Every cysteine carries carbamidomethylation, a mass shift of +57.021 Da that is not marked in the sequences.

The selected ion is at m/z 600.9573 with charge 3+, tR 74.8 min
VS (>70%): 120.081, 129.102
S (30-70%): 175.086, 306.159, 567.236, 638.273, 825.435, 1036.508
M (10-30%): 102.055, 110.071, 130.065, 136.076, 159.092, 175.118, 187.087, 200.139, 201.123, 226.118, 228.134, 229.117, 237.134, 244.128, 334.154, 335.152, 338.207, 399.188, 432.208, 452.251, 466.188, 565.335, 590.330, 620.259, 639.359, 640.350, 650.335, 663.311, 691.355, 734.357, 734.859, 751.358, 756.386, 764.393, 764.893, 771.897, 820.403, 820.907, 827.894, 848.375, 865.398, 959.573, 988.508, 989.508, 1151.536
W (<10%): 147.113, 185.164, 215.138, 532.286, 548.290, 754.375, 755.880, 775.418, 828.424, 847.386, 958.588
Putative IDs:
1. FWSTKDPGQDPFTFK | 0.90
Modified residues: none; Precursor error: -1.0 ppm; Bond coverage: 5 of 14; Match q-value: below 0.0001; Precursor neutral mass: 1799.850 Da
Peak labels: y1 (147.11); y6 (754.38); y9 (1036.51); y10 (1151.54); y13^2+ (734.36); b2 (334.15); b5 (650.34); y1-H2O (129.10); y7-NH3 (865.40); a2 (306.16); internal-STKD (432.21); imm F (120.08); imm W (159.09); y13^2+ isotope (734.86)

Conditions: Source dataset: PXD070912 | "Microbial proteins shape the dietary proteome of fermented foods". Sample details: material: tempeh; extract: SDS lysate, S-Trap tryptic peptides. Digestion of the proteins employed trypsin. The mass spectrometer used was Orbitrap Exploris 480, with HCD as the fragmentation method.